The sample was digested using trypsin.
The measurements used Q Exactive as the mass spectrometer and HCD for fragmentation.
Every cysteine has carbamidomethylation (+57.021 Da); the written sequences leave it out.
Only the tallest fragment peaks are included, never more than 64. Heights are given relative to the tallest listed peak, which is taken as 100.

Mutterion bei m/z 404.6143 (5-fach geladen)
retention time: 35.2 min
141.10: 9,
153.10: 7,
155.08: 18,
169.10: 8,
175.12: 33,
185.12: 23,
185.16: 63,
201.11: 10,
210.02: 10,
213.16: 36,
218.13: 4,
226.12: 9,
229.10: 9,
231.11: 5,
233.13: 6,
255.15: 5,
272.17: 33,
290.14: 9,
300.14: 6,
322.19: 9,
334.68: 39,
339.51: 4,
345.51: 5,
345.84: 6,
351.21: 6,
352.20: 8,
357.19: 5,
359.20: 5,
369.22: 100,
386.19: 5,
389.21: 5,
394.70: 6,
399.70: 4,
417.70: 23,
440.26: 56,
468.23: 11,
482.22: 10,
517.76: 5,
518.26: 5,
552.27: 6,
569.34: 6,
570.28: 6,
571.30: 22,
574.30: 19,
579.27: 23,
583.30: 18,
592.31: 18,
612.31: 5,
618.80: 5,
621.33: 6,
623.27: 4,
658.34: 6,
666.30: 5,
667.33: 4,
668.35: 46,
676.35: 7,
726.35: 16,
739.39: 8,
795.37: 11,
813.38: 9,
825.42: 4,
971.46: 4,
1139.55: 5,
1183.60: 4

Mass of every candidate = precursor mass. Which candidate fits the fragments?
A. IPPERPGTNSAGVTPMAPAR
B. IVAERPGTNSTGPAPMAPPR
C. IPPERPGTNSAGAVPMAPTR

B, i.e. IVAERPGTNSTGPAPMAPPR.

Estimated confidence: 0.99
Annotated peaks: internal-PA-CO (141.10); internal-PG (155.08); internal-PA (169.10); y1 (175.12); y3 2+ (185.12); a2 (185.16); internal-PM-CO (201.11); b2 (213.16); internal-GPA (226.12); internal-PM (229.10); y2-NH3 (255.15); y2 (272.17); internal-APM (300.14); y6 2+ (334.68); y3-H2O (351.21); y3-NH3 (352.20); internal-AER (357.19); y3 (369.22); y4 (440.26); internal-PAPMA (468.23); b5 (569.34); y5 (571.30); b12-H2O 2+ (583.30); b12 2+ (592.31); y6 (668.35); b14 2+ (676.35); y7 (739.39); b12 (1183.60)